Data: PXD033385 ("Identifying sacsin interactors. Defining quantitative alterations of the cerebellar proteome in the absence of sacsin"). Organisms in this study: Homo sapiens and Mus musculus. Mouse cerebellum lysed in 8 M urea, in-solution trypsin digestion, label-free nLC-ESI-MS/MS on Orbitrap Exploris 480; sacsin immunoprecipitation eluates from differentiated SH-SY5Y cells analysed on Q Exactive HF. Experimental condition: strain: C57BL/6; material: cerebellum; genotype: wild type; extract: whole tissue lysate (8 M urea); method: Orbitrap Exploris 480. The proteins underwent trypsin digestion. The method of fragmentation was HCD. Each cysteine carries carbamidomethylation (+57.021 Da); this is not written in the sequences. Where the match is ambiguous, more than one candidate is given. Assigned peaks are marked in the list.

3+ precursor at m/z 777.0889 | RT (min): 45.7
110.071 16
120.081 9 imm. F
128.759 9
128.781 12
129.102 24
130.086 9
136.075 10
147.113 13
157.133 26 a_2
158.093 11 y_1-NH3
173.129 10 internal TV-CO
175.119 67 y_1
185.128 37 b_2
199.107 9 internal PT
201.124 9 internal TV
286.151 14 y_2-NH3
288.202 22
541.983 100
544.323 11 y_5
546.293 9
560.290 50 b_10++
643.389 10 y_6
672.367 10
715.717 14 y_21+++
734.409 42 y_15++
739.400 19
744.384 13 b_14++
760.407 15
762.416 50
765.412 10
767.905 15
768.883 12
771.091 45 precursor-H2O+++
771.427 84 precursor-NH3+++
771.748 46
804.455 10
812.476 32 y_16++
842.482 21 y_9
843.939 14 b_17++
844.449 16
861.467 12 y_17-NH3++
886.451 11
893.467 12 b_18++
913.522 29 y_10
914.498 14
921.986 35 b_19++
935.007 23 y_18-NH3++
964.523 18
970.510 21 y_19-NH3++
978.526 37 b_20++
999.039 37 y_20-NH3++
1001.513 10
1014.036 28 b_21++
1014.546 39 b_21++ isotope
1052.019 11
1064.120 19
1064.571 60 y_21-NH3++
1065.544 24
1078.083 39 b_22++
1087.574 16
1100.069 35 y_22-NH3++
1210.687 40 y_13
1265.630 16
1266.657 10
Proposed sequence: IAMGAFDRTRPTVAAGAVGLAQR (99%)
Chemical formula: C100H169N33O29S; Bonds covered: 12 of 22; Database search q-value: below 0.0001; From protein: Medium-chain specific acyl-CoA dehydrogenase, mitochondrial (Acadm, P45952); Taxon: Mus musculus; Precursor neutral mass: 2328.245 Da; Order not fixed by the main ion series: I1-A2, M3-D7, T9-R10, P11-V13, A15-A17